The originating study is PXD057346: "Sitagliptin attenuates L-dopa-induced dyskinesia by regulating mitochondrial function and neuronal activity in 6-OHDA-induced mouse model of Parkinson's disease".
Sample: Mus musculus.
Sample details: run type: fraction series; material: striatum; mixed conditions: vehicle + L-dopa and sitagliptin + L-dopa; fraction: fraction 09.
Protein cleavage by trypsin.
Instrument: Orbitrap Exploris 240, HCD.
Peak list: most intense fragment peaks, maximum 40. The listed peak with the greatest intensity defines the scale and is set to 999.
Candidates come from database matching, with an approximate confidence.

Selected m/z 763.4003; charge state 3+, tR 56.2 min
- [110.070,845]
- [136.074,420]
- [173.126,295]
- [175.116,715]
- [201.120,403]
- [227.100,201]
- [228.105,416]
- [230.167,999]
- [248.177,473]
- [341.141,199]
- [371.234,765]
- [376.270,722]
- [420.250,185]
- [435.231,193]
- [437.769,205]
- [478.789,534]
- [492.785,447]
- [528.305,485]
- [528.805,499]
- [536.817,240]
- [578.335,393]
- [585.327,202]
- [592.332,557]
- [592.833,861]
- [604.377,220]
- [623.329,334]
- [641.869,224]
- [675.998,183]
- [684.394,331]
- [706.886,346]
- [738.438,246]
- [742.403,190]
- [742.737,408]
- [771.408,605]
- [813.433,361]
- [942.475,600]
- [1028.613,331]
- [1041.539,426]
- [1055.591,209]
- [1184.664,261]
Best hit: (tmt)-RLQQTQAQVEEVVDIM(ox)R
Match confidence: fairly confident, 90%
Modified residues: a TMT 6/10/11-plex tag on the N-terminus and oxidation on M16; Molecular formula: C93[13C]4H167N28[15N]O32S; Calculated mass: 2287.2157 Da; Precursor error: -16.0 ppm; Matched intensity: 44%; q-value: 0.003; Protein: Vesicle-associated membrane protein 1 (Vamp1, Q62442); Residues: 33-49; Organism: Mus musculus; Precursor neutral mass: 2287.179 Da; Order not shown by the fragments: R1-Q6, E10-D14, I15-M16
Assignments: y1 at 175.116, y3 at 435.231, b6^2 at 492.785, b7 at 1055.591, b7^2 at 528.305, b8^2 at 592.332, b9^2 at 641.869, y3-CH4SO at 371.234, y5-CH4SO at 585.327, y6-CH4SO at 684.394, y7-CH4SO at 813.433, y8-CH4SO at 942.475, y9-CH4SO at 1041.539, b4-NH3 at 738.438, whole tag at 230.167, b7^2 iso1 at 528.805